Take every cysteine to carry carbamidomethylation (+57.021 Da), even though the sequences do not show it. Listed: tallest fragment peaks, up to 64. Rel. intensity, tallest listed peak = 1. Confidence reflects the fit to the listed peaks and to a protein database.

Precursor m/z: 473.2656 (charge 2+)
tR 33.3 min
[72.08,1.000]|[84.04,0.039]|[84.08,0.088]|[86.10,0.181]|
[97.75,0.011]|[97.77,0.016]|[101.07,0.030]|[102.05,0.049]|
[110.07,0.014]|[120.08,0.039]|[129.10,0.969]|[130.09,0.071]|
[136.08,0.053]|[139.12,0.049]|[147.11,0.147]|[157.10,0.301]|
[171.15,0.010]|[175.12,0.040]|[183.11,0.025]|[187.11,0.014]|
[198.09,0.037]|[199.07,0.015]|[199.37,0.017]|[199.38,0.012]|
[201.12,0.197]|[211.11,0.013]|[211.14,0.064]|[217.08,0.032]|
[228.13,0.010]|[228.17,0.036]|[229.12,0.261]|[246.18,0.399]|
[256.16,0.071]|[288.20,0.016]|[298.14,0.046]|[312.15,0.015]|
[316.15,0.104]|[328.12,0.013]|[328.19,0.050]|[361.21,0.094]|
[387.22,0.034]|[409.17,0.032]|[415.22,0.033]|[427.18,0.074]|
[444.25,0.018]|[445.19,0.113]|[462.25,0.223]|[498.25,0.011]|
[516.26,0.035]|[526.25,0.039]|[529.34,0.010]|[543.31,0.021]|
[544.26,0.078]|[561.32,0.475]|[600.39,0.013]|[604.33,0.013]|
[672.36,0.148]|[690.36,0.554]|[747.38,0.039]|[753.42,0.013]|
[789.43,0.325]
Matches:
* GVVEVTDVK, probability 0.99
Modifications: none; Elemental formula: C41H72N10O15; Mass error: -1.3 ppm; Cleavages seen: 7 of 8; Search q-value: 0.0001; Precursor neutral mass: 944.517 Da; Stretches of unproven order: G1-V2
Labelled peaks:
72.08,imm V
84.04,imm E-H2O
84.08,imm K-NH3
102.05,imm E
129.10,a2+
130.09,y1-NH3+
147.11,y1+
157.10,b2+
183.11,VT-H2O internal
199.07,TD-H2O internal
201.12,VT internal
211.11,VE-H2O internal
217.08,TD internal
228.17,a3+
229.12,VE internal
246.18,y2+
256.16,b3+
298.14,VTD-H2O internal
316.15,VTD internal
328.19,VVE internal
361.21,y3+
415.22,VTDV internal
444.25,y4-H2O+
445.19,EVTD internal
462.25,y4+
543.31,y5-H2O+
561.32,y5+
672.36,y6-H2O+
690.36,y6+
789.43,y7+

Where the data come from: Source species: Schistosoma mansoni. Recorded for this sample: material: esophageal fragment of adult worm; time: adult, 45 days after mouse infection. Peptides were produced with trypsin as the protease. Spectra from Q Exactive HF.